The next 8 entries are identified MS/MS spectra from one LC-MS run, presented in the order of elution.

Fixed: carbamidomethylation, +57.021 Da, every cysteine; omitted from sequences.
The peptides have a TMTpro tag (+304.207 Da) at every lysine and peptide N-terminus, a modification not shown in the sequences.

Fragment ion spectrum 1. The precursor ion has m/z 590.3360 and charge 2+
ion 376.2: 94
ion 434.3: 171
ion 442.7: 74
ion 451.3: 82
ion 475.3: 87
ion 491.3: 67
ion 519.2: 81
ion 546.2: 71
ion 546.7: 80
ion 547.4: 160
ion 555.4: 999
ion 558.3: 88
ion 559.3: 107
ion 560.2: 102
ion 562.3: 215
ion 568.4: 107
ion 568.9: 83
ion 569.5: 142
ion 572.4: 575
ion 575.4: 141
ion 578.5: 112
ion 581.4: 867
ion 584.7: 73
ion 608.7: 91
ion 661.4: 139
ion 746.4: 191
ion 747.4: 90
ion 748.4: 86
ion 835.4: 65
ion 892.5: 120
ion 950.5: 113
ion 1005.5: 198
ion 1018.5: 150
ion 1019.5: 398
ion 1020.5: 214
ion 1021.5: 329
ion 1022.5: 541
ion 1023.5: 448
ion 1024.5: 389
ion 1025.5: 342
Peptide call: EQVSSGLR, probability 99%
Explained peaks:
ion 376.2: 94 <?>
ion 434.3: 171 <b_1>
ion 442.7: 74 <?>
ion 451.3: 82 <?>
ion 475.3: 87 <?>
ion 491.3: 67 <?>
ion 519.2: 81 <y_5>
ion 546.2: 71 <?>
ion 546.7: 80 <?>
ion 547.4: 160 <?>
ion 555.4: 999 <?>
ion 558.3: 88 <?>
ion 559.3: 107 <?>
ion 560.2: 102 <?>
ion 562.3: 215 <b_2>
ion 568.4: 107 <?>
ion 568.9: 83 <?>
ion 569.5: 142 <?>
ion 572.4: 575 <?>
ion 575.4: 141 <?>
ion 578.5: 112 <?>
ion 581.4: 867 <precursor-H2O++>
ion 584.7: 73 <?>
ion 608.7: 91 <?>
ion 661.4: 139 <b_3>
ion 746.4: 191 <y_7>
ion 747.4: 90 <y_7 iso1>
ion 748.4: 86 <?>
ion 835.4: 65 <b_5>
ion 892.5: 120 <b_6>
ion 950.5: 113 <?>
ion 1005.5: 198 <b_7>
ion 1018.5: 150 <?>
ion 1019.5: 398 <?>
ion 1020.5: 214 <?>
ion 1021.5: 329 <?>
ion 1022.5: 541 <?>
ion 1023.5: 448 <?>
ion 1024.5: 389 <?>
ion 1025.5: 342 <?>

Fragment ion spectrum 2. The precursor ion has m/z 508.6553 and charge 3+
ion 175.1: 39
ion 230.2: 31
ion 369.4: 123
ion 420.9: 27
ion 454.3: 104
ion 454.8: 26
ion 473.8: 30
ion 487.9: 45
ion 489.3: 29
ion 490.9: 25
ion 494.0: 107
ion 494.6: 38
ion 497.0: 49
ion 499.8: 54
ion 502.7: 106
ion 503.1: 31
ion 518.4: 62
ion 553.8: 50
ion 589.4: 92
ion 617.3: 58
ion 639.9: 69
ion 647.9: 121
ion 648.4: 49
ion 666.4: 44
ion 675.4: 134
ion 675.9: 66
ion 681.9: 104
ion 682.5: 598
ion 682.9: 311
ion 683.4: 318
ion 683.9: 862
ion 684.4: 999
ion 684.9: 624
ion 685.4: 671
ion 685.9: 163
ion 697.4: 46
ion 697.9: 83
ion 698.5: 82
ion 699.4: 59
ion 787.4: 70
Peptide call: KGIQAATAR, probability 90%
Explained peaks:
ion 175.1: 39 <y_1>
ion 230.2: 31 <?>
ion 369.4: 123 <b_1++>
ion 420.9: 27 <?>
ion 454.3: 104 <b_3++>
ion 454.8: 26 <?>
ion 473.8: 30 <?>
ion 487.9: 45 <?>
ion 489.3: 29 <y_5>
ion 490.9: 25 <?>
ion 494.0: 107 <?>
ion 494.6: 38 <?>
ion 497.0: 49 <?>
ion 499.8: 54 <?>
ion 502.7: 106 <precursor-H2O+++>
ion 503.1: 31 <?>
ion 518.4: 62 <b_4++>
ion 553.8: 50 <b_5++>
ion 589.4: 92 <b_6++>
ion 617.3: 58 <y_6>
ion 639.9: 69 <b_7++>
ion 647.9: 121 <?>
ion 648.4: 49 <?>
ion 666.4: 44 <?>
ion 675.4: 134 <b_8++>
ion 675.9: 66 <?>
ion 681.9: 104 <?>
ion 682.5: 598 <?>
ion 682.9: 311 <?>
ion 683.4: 318 <?>
ion 683.9: 862 <?>
ion 684.4: 999 <?>
ion 684.9: 624 <?>
ion 685.4: 671 <?>
ion 685.9: 163 <?>
ion 697.4: 46 <?>
ion 697.9: 83 <?>
ion 698.5: 82 <?>
ion 699.4: 59 <?>
ion 787.4: 70 <y_8>

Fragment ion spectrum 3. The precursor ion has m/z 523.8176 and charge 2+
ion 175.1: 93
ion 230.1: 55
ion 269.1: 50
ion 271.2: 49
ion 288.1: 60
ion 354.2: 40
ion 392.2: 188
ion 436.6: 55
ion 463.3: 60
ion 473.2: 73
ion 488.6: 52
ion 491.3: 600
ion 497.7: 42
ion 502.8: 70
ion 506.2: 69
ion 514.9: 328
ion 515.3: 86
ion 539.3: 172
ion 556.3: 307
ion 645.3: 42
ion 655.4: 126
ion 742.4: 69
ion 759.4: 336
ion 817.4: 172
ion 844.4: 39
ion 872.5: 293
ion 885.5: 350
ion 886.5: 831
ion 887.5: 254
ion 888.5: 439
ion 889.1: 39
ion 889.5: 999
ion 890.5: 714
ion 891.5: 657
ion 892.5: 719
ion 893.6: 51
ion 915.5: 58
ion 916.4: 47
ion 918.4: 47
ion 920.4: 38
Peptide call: SVPGNIR, probability 99%
Explained peaks:
ion 175.1: 93 <y_1>
ion 230.1: 55 <y_4++>
ion 269.1: 50 <?>
ion 271.2: 49 <y_2-NH3>
ion 288.1: 60 <y_2>
ion 354.2: 40 <?>
ion 392.2: 188 <b_1>
ion 436.6: 55 <?>
ion 463.3: 60 <a_2>
ion 473.2: 73 <b_2-H2O>
ion 488.6: 52 <?>
ion 491.3: 600 <b_2>
ion 497.7: 42 <?>
ion 502.8: 70 <?>
ion 506.2: 69 <?>
ion 514.9: 328 <precursor-H2O++>
ion 515.3: 86 <?>
ion 539.3: 172 <y_5-NH3>
ion 556.3: 307 <y_5>
ion 645.3: 42 <b_4>
ion 655.4: 126 <y_6>
ion 742.4: 69 <b_5-NH3>
ion 759.4: 336 <b_5>
ion 817.4: 172 <?>
ion 844.4: 39 <?>
ion 872.5: 293 <b_6>
ion 885.5: 350 <?>
ion 886.5: 831 <?>
ion 887.5: 254 <?>
ion 888.5: 439 <?>
ion 889.1: 39 <?>
ion 889.5: 999 <?>
ion 890.5: 714 <?>
ion 891.5: 657 <?>
ion 892.5: 719 <?>
ion 893.6: 51 <?>
ion 915.5: 58 <?>
ion 916.4: 47 <?>
ion 918.4: 47 <?>
ion 920.4: 38 <?>

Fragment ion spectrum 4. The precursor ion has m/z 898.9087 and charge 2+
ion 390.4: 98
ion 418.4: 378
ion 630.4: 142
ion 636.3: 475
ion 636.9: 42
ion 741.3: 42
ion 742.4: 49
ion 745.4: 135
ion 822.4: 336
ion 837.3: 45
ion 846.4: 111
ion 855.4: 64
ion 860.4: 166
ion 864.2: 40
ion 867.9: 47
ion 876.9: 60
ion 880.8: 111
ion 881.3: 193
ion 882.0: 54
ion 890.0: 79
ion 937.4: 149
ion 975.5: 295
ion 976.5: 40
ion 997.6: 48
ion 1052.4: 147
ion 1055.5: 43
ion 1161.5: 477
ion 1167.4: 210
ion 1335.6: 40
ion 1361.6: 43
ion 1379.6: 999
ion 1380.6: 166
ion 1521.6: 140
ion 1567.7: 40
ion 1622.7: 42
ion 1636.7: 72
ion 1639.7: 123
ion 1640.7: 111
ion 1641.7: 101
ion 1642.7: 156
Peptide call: LPDDDDADSSGETR, probability 99%
Explained peaks:
ion 390.4: 98 <a_1>
ion 418.4: 378 <b_1>
ion 630.4: 142 <b_3>
ion 636.3: 475 <y_6>
ion 636.9: 42 <?>
ion 741.3: 42 <?>
ion 742.4: 49 <?>
ion 745.4: 135 <b_4>
ion 822.4: 336 <y_8>
ion 837.3: 45 <?>
ion 846.4: 111 <?>
ion 855.4: 64 <?>
ion 860.4: 166 <b_5>
ion 864.2: 40 <?>
ion 867.9: 47 <?>
ion 876.9: 60 <?>
ion 880.8: 111 <?>
ion 881.3: 193 <?>
ion 882.0: 54 <?>
ion 890.0: 79 <precursor-H2O++>
ion 937.4: 149 <y_9>
ion 975.5: 295 <b_6>
ion 976.5: 40 <b_6 iso1>
ion 997.6: 48 <?>
ion 1052.4: 147 <y_10>
ion 1055.5: 43 <?>
ion 1161.5: 477 <b_8>
ion 1167.4: 210 <y_11>
ion 1335.6: 40 <b_10>
ion 1361.6: 43 <y_13-H2O>
ion 1379.6: 999 <y_13>
ion 1380.6: 166 <y_13 iso1>
ion 1521.6: 140 <b_12>
ion 1567.7: 40 <?>
ion 1622.7: 42 <b_13>
ion 1636.7: 72 <?>
ion 1639.7: 123 <?>
ion 1640.7: 111 <?>
ion 1641.7: 101 <?>
ion 1642.7: 156 <?>

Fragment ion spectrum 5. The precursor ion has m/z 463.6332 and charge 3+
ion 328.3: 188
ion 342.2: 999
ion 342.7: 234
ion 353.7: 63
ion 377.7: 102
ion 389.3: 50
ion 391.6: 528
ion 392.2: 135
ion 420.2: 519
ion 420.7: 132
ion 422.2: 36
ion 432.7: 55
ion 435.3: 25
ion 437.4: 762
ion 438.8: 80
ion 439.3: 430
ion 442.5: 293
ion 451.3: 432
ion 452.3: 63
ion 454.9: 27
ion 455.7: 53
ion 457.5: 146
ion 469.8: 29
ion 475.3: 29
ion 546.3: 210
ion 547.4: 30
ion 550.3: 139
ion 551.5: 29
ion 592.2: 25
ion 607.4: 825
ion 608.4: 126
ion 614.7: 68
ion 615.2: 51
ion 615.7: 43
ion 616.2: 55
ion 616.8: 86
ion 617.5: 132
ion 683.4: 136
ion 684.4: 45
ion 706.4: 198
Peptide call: IGAHVGVK, probability 99%
Explained peaks:
ion 328.3: 188 <?>
ion 342.2: 999 <b_4++>
ion 342.7: 234 <?>
ion 353.7: 63 <y_4++>
ion 377.7: 102 <?>
ion 389.3: 50 <?>
ion 391.6: 528 <b_5++>
ion 392.2: 135 <?>
ion 420.2: 519 <b_6++>
ion 420.7: 132 <?>
ion 422.2: 36 <y_5++>
ion 432.7: 55 <?>
ion 435.3: 25 <?>
ion 437.4: 762 <?>
ion 438.8: 80 <?>
ion 439.3: 430 <?>
ion 442.5: 293 <?>
ion 451.3: 432 <y_1>
ion 452.3: 63 <y_1 iso1>
ion 454.9: 27 <?>
ion 455.7: 53 <?>
ion 457.5: 146 <?>
ion 469.8: 29 <b_7++>
ion 475.3: 29 <b_2>
ion 546.3: 210 <b_3>
ion 547.4: 30 <b_3 iso1>
ion 550.3: 139 <y_2>
ion 551.5: 29 <y_2 iso1>
ion 592.2: 25 <?>
ion 607.4: 825 <y_3>
ion 608.4: 126 <y_3 iso1>
ion 614.7: 68 <?>
ion 615.2: 51 <?>
ion 615.7: 43 <?>
ion 616.2: 55 <?>
ion 616.8: 86 <?>
ion 617.5: 132 <?>
ion 683.4: 136 <b_4>
ion 684.4: 45 <b_4 iso1>
ion 706.4: 198 <y_4>

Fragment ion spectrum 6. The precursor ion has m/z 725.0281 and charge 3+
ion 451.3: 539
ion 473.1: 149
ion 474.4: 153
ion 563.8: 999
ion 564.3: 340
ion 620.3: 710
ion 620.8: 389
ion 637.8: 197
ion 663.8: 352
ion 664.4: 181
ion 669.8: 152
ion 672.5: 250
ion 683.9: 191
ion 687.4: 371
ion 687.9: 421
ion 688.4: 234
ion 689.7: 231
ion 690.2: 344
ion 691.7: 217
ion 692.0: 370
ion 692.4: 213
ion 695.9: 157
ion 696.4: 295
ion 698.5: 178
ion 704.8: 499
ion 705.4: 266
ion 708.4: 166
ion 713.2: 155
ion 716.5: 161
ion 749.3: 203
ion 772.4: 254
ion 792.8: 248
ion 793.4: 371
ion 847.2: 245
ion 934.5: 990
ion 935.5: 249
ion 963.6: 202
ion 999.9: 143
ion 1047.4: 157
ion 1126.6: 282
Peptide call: ITGDGTNYISGDNSGEIR, probability 90%
Explained peaks:
ion 451.3: 539 <?>
ion 473.1: 149 <?>
ion 474.4: 153 <y_4>
ion 563.8: 999 <?>
ion 564.3: 340 <?>
ion 620.3: 710 <b_9++>
ion 620.8: 389 <?>
ion 637.8: 197 <?>
ion 663.8: 352 <b_10++>
ion 664.4: 181 <?>
ion 669.8: 152 <?>
ion 672.5: 250 <?>
ion 683.9: 191 <?>
ion 687.4: 371 <?>
ion 687.9: 421 <?>
ion 688.4: 234 <?>
ion 689.7: 231 <?>
ion 690.2: 344 <?>
ion 691.7: 217 <?>
ion 692.0: 370 <?>
ion 692.4: 213 <b_11++>
ion 695.9: 157 <?>
ion 696.4: 295 <?>
ion 698.5: 178 <?>
ion 704.8: 499 <?>
ion 705.4: 266 <?>
ion 708.4: 166 <?>
ion 713.2: 155 <y_13++>
ion 716.5: 161 <?>
ion 749.3: 203 <?>
ion 772.4: 254 <y_7-H2O>
ion 792.8: 248 <?>
ion 793.4: 371 <?>
ion 847.2: 245 <y_8>
ion 934.5: 990 <y_9>
ion 935.5: 249 <y_9 iso1>
ion 963.6: 202 <b_7>
ion 999.9: 143 <b_17++>
ion 1047.4: 157 <y_10>
ion 1126.6: 282 <b_8>

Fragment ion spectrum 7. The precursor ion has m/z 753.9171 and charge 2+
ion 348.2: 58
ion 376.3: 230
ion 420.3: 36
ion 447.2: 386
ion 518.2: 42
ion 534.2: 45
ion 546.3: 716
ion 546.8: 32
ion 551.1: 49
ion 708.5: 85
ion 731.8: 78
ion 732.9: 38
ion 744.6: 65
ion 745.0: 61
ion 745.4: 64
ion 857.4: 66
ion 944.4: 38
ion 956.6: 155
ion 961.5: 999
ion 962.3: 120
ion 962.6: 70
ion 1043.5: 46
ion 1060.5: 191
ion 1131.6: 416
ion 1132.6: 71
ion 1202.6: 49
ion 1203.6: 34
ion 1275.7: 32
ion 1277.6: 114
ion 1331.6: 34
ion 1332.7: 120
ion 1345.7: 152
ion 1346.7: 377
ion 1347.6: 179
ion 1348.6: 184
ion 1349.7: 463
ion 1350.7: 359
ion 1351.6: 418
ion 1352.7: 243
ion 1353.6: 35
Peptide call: AAVPTLVSCER, probability 99%
Explained peaks:
ion 348.2: 58 <a_1>
ion 376.3: 230 <b_1>
ion 420.3: 36 <?>
ion 447.2: 386 <b_2>
ion 518.2: 42 <a_3>
ion 534.2: 45 <y_4-NH3>
ion 546.3: 716 <b_3>
ion 546.8: 32 <?>
ion 551.1: 49 <y_4>
ion 708.5: 85 <?>
ion 731.8: 78 <?>
ion 732.9: 38 <?>
ion 744.6: 65 <?>
ion 745.0: 61 <precursor-H2O++>
ion 745.4: 64 <?>
ion 857.4: 66 <b_6>
ion 944.4: 38 <y_8-NH3>
ion 956.6: 155 <b_7>
ion 961.5: 999 <y_8>
ion 962.3: 120 <y_8 iso1>
ion 962.6: 70 <?>
ion 1043.5: 46 <?>
ion 1060.5: 191 <y_9>
ion 1131.6: 416 <y_10>
ion 1132.6: 71 <y_10 iso1>
ion 1202.6: 49 <?>
ion 1203.6: 34 <b_9>
ion 1275.7: 32 <?>
ion 1277.6: 114 <?>
ion 1331.6: 34 <?>
ion 1332.7: 120 <b_10>
ion 1345.7: 152 <?>
ion 1346.7: 377 <?>
ion 1347.6: 179 <?>
ion 1348.6: 184 <?>
ion 1349.7: 463 <?>
ion 1350.7: 359 <?>
ion 1351.6: 418 <?>
ion 1352.7: 243 <?>
ion 1353.6: 35 <?>

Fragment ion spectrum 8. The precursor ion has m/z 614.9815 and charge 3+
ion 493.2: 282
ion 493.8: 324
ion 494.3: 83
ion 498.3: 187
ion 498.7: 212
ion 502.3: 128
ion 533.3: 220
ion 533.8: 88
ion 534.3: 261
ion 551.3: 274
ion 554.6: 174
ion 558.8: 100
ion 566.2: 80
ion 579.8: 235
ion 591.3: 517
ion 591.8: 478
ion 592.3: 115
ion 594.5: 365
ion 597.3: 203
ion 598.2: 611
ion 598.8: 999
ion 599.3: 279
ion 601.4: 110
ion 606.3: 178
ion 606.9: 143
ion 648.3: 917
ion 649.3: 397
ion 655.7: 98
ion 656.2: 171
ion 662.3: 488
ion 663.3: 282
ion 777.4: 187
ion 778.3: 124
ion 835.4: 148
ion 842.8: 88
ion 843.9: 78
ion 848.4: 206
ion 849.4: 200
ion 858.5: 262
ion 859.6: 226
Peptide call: IDDPLHADPAGFDR, probability 99%
Explained peaks:
ion 493.2: 282 <y_9++>
ion 493.8: 324 <?>
ion 494.3: 83 <?>
ion 498.3: 187 <b_6++>
ion 498.7: 212 <?>
ion 502.3: 128 <?>
ion 533.3: 220 <b_2>
ion 533.8: 88 <b_7++>
ion 534.3: 261 <?>
ion 551.3: 274 <?>
ion 554.6: 174 <?>
ion 558.8: 100 <?>
ion 566.2: 80 <?>
ion 579.8: 235 <?>
ion 591.3: 517 <b_8++>
ion 591.8: 478 <?>
ion 592.3: 115 <?>
ion 594.5: 365 <?>
ion 597.3: 203 <?>
ion 598.2: 611 <?>
ion 598.8: 999 <y_11++>
ion 599.3: 279 <?>
ion 601.4: 110 <?>
ion 606.3: 178 <?>
ion 606.9: 143 <?>
ion 648.3: 917 <b_3>
ion 649.3: 397 <b_3 iso1>
ion 655.7: 98 <y_12++>
ion 656.2: 171 <?>
ion 662.3: 488 <y_6>
ion 663.3: 282 <?>
ion 777.4: 187 <y_7 or b_12++>
ion 778.3: 124 <?>
ion 835.4: 148 <?>
ion 842.8: 88 <?>
ion 843.9: 78 <?>
ion 848.4: 206 <y_8>
ion 849.4: 200 <?>
ion 858.5: 262 <b_5>
ion 859.6: 226 <?>

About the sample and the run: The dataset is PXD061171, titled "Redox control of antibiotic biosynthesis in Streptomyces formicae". Material from Streptomyces formicae was analysed. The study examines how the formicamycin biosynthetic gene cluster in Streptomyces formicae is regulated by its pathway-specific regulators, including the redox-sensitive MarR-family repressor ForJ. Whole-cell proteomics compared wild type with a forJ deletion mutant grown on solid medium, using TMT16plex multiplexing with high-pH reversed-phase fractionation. The sample: material: whole-cell biomass; medium: SFM agar; time: 5 days growth. Proteolysis was carried out with trypsin. Fragment spectra were generated by CID and measured on Orbitrap Eclipse. Low-resolution MS/MS; allow 0.5 m/z on fragment masses.